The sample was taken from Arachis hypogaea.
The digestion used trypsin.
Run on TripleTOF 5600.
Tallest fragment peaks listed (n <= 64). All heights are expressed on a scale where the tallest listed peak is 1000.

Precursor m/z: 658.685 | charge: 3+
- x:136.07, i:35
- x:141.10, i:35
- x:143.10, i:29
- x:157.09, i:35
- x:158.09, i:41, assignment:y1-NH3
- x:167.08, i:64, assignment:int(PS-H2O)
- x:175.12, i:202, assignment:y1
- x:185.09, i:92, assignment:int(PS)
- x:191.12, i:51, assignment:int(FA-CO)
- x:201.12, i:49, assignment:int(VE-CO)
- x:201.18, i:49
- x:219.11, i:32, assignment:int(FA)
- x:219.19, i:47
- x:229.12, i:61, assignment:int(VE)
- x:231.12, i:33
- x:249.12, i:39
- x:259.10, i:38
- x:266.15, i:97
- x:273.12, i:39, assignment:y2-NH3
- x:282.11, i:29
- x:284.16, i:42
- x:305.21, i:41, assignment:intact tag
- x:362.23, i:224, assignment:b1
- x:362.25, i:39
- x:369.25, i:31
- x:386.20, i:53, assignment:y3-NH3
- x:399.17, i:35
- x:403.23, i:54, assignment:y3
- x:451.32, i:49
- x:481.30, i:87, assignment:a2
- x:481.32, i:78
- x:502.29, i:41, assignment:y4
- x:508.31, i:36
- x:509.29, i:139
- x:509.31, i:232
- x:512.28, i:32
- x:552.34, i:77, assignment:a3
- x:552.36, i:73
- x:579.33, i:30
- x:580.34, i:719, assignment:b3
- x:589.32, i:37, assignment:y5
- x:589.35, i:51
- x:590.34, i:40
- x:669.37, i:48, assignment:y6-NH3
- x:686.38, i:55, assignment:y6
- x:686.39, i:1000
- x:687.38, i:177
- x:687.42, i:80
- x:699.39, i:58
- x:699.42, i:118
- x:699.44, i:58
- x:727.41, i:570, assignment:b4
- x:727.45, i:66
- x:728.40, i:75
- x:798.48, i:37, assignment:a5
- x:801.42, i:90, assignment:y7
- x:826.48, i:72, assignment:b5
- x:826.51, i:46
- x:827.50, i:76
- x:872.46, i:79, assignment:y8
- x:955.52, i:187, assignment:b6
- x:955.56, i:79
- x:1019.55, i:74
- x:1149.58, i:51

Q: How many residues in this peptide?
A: Its length is 15 residues.

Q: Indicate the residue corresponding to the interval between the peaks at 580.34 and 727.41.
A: The two peaks differ by 147.07; this matches phenylalanine (F), residue mass 147.07.

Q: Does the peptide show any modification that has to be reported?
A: Yes, the peptide bears an iTRAQ 8-plex tag on the N-terminus.

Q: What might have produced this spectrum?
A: [iTRAQ8plex]-GFAFVEFADPSVLDR - high

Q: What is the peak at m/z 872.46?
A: The ion y8 gives the peak at m/z 872.46; it corresponds to the last 8 residues (ADPSVLDR), charge 1+.

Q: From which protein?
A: Heterogeneous nuclear ribonucleoprotein (Ahy_B09g098217, A0A444XQW6), residues 48 to 62 (shared; other genes: 1).